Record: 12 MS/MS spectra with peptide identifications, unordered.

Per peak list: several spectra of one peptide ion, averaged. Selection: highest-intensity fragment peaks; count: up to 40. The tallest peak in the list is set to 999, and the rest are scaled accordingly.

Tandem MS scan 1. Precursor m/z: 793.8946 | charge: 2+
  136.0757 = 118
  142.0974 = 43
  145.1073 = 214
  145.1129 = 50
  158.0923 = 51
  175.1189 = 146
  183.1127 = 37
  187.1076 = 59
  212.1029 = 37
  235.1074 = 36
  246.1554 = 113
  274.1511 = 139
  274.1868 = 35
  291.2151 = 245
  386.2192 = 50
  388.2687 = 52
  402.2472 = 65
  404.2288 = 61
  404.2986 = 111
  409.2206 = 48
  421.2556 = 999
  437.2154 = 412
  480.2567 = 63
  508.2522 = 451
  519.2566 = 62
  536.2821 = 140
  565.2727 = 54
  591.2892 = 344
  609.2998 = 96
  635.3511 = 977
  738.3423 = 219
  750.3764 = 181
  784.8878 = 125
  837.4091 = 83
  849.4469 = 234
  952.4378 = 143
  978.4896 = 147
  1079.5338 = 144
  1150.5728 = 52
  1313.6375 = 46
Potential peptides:
#1 (itraq4)-EYATEVDVDFVR: near certain
Assigned peaks:
immonium Y 136.0757
intact tag 145.1073
y1-NH3 158.0923
y1 175.1189
internal-YA 235.1074
a1 246.1554
b1 274.1511
y2 274.1868
y3-NH3 404.2288
a2 409.2206
y3 421.2556
b2 437.2154
a3 480.2567
b3 508.2522
y4-NH3 519.2566
y4 536.2821
b4-H2O 591.2892
b4 609.2998
y5 635.3511
b5 738.3423
y6 750.3764
p-H2O 2+ 784.8878
b6 837.4091
y7 849.4469
b7 952.4378
y8 978.4896
y9 1079.5338
y10 1150.5728

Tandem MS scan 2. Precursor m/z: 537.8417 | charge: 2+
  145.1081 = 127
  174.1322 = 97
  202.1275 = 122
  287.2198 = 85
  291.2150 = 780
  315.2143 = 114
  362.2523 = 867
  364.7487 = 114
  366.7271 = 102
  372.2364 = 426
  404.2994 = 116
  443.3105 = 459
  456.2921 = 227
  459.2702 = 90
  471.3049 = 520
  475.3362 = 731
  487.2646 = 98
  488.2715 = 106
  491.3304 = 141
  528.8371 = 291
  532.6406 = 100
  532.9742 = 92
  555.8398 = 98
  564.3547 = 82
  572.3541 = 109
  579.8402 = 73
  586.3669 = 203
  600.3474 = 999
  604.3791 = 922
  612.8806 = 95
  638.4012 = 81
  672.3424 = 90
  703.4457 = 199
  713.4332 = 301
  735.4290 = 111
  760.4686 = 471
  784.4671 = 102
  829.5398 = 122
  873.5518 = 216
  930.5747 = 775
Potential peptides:
#1 (itraq4)-GLGVEIAK(itraq4): near certain
Assigned peaks:
intact tag 145.1081
a2 287.2198
y1 291.2150
b2 315.2143
y2 362.2523
b3 372.2364
a4 443.3105
b4 471.3049
y3 475.3362
p-H2O 2+ 528.8371
a5 572.3541
y4-H2O 586.3669
b5 600.3474
y4 604.3791
y5 703.4457
b6 713.4332
y6 760.4686
b7 784.4671
y7 873.5518

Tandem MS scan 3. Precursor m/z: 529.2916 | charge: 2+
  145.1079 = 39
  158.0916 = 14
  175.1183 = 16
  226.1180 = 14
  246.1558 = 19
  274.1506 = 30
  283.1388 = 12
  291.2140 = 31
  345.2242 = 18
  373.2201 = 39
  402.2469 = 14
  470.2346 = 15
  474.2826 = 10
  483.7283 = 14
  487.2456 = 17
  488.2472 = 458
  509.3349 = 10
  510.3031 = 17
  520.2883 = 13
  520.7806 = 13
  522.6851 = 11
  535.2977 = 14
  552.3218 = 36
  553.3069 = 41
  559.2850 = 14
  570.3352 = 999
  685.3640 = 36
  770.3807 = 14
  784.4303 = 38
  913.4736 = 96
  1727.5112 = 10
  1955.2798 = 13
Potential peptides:
#1 (itraq4)-EVDPQGLR: near certain
Assigned peaks:
intact tag 145.1079
y1-NH3 158.0916
y1 175.1183
internal-PQ 226.1180
a1 246.1558
b1 274.1506
internal-PQG 283.1388
y3 345.2242
b2 373.2201
b3-H2O 470.2346
b3 488.2472
p-H2O 2+ 520.2883
p-NH3 2+ 520.7806
y5-NH3 553.3069
y5 570.3352
y6 685.3640
b6 770.3807
y7 784.4303

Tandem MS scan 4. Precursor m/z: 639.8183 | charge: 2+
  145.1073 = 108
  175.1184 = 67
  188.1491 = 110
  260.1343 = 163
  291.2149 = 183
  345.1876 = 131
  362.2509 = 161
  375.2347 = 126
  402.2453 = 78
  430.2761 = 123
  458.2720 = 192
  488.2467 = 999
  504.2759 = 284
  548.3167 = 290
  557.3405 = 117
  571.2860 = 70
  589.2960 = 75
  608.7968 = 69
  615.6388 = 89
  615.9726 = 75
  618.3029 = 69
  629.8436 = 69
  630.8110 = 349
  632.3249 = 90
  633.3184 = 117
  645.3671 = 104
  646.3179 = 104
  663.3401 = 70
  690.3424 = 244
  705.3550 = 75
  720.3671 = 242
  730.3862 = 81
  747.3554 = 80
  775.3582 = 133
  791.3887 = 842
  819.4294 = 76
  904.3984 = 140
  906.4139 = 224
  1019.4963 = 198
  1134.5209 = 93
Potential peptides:
#1 (itraq4)-DLDTGEEVTR: near certain
Assigned peaks:
intact tag 145.1073
y1 175.1184
b1 260.1343
y3 375.2347
b3 488.2467
y4 504.2759
b4-H2O 571.2860
b4 589.2960
p-H2O 2+ 630.8110
y5 633.3184
b5 646.3179
y6 690.3424
a6 747.3554
b6 775.3582
y7 791.3887
b7 904.3984
y8 906.4139
y9 1019.4963

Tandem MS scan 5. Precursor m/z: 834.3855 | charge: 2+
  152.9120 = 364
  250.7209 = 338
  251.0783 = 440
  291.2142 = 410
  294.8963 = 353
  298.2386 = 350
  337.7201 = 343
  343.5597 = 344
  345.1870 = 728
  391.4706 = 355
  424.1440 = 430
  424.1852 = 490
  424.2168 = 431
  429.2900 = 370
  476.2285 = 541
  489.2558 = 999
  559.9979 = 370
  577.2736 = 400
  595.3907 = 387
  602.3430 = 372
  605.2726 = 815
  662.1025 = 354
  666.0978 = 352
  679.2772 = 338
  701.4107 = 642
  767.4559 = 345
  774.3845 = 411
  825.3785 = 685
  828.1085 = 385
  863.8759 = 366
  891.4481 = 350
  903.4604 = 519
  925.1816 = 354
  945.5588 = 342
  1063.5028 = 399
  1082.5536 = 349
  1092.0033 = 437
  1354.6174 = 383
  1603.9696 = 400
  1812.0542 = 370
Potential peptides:
#1 (itraq4)-EAMEC(cam)SDVIWQR: near certain
Assigned peaks:
b2 345.1870
b3 476.2285
y3 489.2558
a4 577.2736
y4 602.3430
b4 605.2726
y5 701.4107
p-H2O 2+ 825.3785
y7 903.4604
y8 1063.5028

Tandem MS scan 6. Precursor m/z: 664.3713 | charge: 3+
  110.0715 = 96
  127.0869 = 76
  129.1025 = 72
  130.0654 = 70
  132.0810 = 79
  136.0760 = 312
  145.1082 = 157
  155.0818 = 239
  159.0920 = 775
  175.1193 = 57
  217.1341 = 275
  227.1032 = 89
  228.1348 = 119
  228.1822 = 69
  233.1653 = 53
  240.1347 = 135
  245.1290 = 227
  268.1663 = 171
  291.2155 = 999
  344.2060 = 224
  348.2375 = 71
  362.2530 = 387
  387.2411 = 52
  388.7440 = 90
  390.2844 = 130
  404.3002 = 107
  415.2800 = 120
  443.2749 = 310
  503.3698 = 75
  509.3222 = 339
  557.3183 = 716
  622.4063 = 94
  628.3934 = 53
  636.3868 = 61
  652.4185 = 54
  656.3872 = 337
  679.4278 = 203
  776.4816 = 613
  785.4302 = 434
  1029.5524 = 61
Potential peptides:
#1 (itraq4)-AAGVNVEPFWPGLFAK(itraq4): near certain
Assigned peaks:
internal-PG-CO 127.0869
intact tag 145.1082
internal-PG 155.0818
immonium W 159.0920
internal-PF-CO 217.1341
internal-EP 227.1032
internal-AGV 228.1348
internal-PF 245.1290
internal-PGL 268.1663
y1 291.2155
b3 344.2060
y2 362.2530
y6 2+ 388.7440
a4 415.2800
b4 443.2749
y3 509.3222
b5 557.3183
y4 622.4063
a6 628.3934
b6 656.3872
y5 679.4278
y6 776.4816
b7 785.4302
b9 1029.5524

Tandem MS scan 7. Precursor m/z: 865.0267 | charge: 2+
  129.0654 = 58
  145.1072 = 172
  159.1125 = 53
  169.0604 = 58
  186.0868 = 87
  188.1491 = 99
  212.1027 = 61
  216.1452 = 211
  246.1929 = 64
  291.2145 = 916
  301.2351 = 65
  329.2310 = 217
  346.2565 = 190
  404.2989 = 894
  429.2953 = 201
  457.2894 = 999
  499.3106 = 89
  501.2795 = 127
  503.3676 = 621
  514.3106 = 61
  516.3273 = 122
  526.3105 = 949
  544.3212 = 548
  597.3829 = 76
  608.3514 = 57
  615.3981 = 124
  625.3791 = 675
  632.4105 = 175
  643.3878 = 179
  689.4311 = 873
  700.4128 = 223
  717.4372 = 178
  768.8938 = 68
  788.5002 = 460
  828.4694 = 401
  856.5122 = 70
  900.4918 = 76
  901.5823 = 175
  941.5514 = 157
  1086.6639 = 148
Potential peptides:
#1 (itraq4)-ALQSVGQIVGEVLK(itraq4): near certain
Assigned peaks:
intact tag 145.1072
internal-GQ 186.0868
a1 188.1491
b1 216.1452
y1 291.2145
a2 301.2351
b2 329.2310
y2 404.2989
a3 429.2953
b3 457.2894
y3 503.3676
a4 516.3273
b4-H2O 526.3105
b4 544.3212
a5 615.3981
b5-H2O 625.3791
y4 632.4105
b5 643.3878
y5 689.4311
b6 700.4128
y6 788.5002
b7 828.4694
p-NH3 2+ 856.5122
y7 901.5823
b8 941.5514
y9 1086.6639

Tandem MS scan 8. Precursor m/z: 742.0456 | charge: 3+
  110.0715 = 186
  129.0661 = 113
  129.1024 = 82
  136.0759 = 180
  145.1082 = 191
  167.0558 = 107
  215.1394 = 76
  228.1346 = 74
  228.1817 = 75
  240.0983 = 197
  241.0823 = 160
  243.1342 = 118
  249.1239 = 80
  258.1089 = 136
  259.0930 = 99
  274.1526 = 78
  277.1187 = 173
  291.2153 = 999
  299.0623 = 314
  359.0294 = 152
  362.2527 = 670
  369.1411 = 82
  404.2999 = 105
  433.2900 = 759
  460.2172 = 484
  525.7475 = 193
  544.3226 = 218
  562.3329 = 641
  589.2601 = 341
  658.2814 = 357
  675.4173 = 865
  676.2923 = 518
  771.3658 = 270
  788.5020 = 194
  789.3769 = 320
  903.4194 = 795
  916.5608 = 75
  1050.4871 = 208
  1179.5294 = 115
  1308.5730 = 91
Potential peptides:
#1 (itraq4)-EADESLNFEEQILEAAK(itraq4): near certain
Assigned peaks:
intact tag 145.1082
internal-LE-CO 215.1394
internal-LN 228.1346
internal-EQ-H2O 240.0983
internal-EE-H2O 241.0823
internal-LE 243.1342
internal-FE-CO 249.1239
internal-EQ 258.1089
internal-EE 259.0930
b1 274.1526
internal-FE 277.1187
y1 291.2153
y2 362.2527
y3 433.2900
b3 460.2172
y4-H2O 544.3226
y4 562.3329
b4 589.2601
b5-H2O 658.2814
y5 675.4173
b5 676.2923
b6-H2O 771.3658
y6 788.5020
b6 789.3769
b7 903.4194
y7 916.5608
b8 1050.4871
b9 1179.5294
b10 1308.5730

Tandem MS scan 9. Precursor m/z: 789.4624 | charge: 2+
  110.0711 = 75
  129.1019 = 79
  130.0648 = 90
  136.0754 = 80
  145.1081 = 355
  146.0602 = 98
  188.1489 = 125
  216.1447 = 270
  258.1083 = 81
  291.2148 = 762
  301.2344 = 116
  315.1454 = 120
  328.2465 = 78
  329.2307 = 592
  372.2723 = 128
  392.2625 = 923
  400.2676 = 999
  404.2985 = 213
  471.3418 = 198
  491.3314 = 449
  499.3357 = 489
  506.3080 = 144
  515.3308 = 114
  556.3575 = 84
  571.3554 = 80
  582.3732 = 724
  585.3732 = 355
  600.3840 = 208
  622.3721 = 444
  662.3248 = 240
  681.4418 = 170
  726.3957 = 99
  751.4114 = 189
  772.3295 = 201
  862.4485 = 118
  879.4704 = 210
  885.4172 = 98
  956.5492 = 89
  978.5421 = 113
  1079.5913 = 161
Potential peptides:
#1 (itraq4)-AIAVTVQEMVTK(itraq4): near certain
Assigned peaks:
intact tag 145.1081
a1 188.1489
b1 216.1447
internal-QE 258.1083
y1 291.2148
a2 301.2344
b2 329.2307
a3 372.2723
y2 392.2625
b3 400.2676
a4 471.3418
y3 491.3314
b4 499.3357
b5-H2O 582.3732
b5 600.3840
y4 622.3721
b6-H2O 681.4418
y5 751.4114
y6-NH3 862.4485
y6 879.4704
b8 956.5492
y7 978.5421
y8 1079.5913

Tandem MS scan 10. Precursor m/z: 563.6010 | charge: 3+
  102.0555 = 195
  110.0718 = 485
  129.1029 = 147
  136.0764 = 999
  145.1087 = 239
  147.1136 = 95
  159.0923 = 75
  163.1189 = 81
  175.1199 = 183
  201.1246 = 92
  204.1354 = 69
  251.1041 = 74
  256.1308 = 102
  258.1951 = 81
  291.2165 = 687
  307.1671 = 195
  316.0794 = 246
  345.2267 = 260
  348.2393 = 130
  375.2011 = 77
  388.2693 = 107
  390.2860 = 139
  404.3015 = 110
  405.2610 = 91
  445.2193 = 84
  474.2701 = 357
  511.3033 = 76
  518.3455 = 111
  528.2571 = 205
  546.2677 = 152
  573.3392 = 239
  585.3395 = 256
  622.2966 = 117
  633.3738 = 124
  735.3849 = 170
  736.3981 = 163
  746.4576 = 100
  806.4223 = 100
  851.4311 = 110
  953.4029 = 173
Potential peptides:
#1 (itraq4)-DQGTYEDYVEGLR: near certain
Assigned peaks:
immonium E 102.0555
immonium Y 136.0764
intact tag 145.1087
y1 175.1199
y3 345.2267
b3 445.2193
y4 474.2701
b4-H2O 528.2571
b4 546.2677
y5 573.3392
y6 736.3981
y7 851.4311
b7 953.4029

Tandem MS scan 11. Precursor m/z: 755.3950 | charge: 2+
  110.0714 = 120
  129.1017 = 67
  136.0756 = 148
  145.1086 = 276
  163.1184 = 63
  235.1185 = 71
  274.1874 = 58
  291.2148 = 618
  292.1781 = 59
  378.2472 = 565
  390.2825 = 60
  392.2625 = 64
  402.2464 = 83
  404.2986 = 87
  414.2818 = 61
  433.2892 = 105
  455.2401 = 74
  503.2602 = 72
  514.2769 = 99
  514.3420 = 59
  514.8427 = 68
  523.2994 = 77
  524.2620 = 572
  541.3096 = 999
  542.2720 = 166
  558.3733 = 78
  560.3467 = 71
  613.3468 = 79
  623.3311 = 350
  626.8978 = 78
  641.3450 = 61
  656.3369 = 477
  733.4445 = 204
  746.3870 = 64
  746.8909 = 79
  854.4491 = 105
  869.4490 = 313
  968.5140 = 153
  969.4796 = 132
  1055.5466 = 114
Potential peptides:
#1 (itraq4)-FYSVNVDYSK(itraq4): near certain
Assigned peaks:
immonium Y 136.0756
intact tag 145.1086
y1-NH3 274.1874
y1 291.2148
b1 292.1781
y2 378.2472
b2 455.2401
a3 514.2769
y3-H2O 523.2994
b3-H2O 524.2620
y3 541.3096
b3 542.2720
a4 613.3468
b4-H2O 623.3311
b4 641.3450
y4 656.3369
p-H2O 2+ 746.3870
p-H2O 2+ isotope 746.8909
b6 854.4491
y6 869.4490
y7 968.5140
b7 969.4796
y8 1055.5466

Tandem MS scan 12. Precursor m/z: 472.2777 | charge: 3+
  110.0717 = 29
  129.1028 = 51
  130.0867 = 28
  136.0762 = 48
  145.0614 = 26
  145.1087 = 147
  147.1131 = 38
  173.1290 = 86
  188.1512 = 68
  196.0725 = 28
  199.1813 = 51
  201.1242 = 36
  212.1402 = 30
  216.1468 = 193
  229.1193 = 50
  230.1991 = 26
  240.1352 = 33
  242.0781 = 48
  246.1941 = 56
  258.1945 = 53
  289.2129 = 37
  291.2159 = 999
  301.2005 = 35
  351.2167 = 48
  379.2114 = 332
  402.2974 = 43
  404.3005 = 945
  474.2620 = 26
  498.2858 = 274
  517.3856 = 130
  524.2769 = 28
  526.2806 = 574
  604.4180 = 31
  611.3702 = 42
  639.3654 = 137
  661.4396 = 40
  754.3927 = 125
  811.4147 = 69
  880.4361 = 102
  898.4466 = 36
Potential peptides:
#1 (itraq4)-AYFLDGSLLK(itraq4): near certain
Assigned peaks:
immonium Y 136.0762
internal-GS 145.0614
intact tag 145.1087
internal-SL-CO 173.1290
a1 188.1512
internal-SL 201.1242
b1 216.1468
internal-LD 229.1193
y1 291.2159
a2 351.2167
b2 379.2114
y2 404.3005
a3 498.2858
y3 517.3856
b3 526.2806
y4 604.4180
a4 611.3702
b4 639.3654
y5 661.4396
b5 754.3927
b6 811.4147
b7-H2O 880.4361
b7 898.4466

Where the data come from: Organism(s): Plasmodium falciparum. Fragmentation was carried out by HCD.